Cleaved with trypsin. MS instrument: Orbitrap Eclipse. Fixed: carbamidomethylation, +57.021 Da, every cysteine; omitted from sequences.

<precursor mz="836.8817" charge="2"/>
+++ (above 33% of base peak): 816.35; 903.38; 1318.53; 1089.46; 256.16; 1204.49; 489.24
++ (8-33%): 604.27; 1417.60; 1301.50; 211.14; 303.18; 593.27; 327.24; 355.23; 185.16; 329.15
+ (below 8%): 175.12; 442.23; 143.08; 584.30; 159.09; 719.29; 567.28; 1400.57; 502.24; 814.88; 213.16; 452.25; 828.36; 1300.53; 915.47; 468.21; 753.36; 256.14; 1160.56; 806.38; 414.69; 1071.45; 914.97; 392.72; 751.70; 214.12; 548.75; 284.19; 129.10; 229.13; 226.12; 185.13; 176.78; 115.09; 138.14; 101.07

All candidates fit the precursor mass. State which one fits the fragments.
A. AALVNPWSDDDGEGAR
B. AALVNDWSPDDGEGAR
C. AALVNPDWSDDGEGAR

Result: B, AALVNDWSPDDGEGAR. Compare the matched b and y ions: 11 for A, 15 for B and 11 for C.

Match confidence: 0.99
Peak identities: 115.09 a2, 143.08 b2, 159.09 imm. W, 175.12 y1, 185.13 int. AL, 185.16 int. LV-CO, 213.16 int. LV, 214.12 int. VN, 229.13 y2-NH3, 256.16 b3, 303.18 y3, 327.24 a4, 329.15 int. VND, 355.23 b4, 442.23 int. LVND, 452.25 b5-NH3, 489.24 y5, 567.28 b6-NH3, 584.30 b6, 604.27 y6, 719.29 y7, 753.36 b7-NH3, 816.35 y8, 828.36 parent-NH3^2+, 903.38 y9, 1071.45 y10-H2O, 1089.46 y10, 1204.49 y11, 1300.53 y12-H2O, 1301.50 y12-NH3, 1318.53 y12, 1400.57 y13-NH3, 1417.60 y13